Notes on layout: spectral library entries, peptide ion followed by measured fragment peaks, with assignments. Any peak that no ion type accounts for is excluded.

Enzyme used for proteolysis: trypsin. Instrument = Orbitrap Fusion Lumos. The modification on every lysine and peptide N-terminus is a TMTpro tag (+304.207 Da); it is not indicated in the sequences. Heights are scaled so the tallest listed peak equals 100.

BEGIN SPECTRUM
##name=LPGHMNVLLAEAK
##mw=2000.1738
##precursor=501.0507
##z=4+
m/z	rel_int	label
110.0712	3	imm H
155.0814	3	internal PG
173.0917	4	internal AE-CO
201.0868	5	internal AE
226.1634	4	y1²⁺
246.0901	2	internal MN
261.6819	5	y2²⁺
305.2144	5	intact tag
317.1985	1	y3-H2O²⁺
345.1585	3	internal MNV
355.2194	30	b4²⁺
390.3030	2	a1
418.2979	12	b1
420.7396	20	b5²⁺
451.3198	53	y1
477.7608	100	b6²⁺
522.3566	38	y2
527.2950	100	b7²⁺
572.3730	9	b3
583.8370	32	b8²⁺
633.3899	5	y3-H2O
636.2925	2	internal PGHMNV
640.3785	9	b9²⁺
651.3997	11	y3
675.8991	3	b10²⁺
704.4272	1	y4-H2O
709.4339	6	b4
722.4373	6	y4
840.4763	2	b5
END SPECTRUM
Conf.: near certain